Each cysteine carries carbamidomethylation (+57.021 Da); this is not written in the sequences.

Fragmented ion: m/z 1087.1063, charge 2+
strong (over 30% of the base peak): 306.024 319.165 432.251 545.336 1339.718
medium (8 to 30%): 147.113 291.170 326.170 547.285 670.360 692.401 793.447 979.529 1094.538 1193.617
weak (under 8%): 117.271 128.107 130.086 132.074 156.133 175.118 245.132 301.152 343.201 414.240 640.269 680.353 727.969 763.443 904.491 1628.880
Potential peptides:
1. [+42.0106]-LYILFAAPPEKDILWDVK - 0.40
Observed mass: 2172.198 Da
Assigned peaks: 147.113 [y1] | 547.285 [y4] | 1339.718 [y11] | 670.360 [y11^2] | 1628.880 [y14] | 319.165 [b2] | 432.251 [b3] | 545.336 [b4] | 692.401 [b5] | 763.443 [b6] | 130.086 [y1-NH3] | 343.201 [y3-H2O] | 301.152 [b2-H2O] | 414.240 [b3-H2O] | 128.107 [a1] | 291.170 [a2]

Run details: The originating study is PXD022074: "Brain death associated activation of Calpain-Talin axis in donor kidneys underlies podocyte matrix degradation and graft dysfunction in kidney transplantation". Organism(s): Homo sapiens. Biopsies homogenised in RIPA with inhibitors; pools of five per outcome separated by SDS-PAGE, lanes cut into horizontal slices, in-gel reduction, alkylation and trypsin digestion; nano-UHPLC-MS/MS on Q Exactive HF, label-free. Sample details: run type: fraction series; material: kidney cortex biopsy, pooled; fraction: gel slice 08. The peptides come from proteins digested with trypsin. Recorded on Q Exactive HF.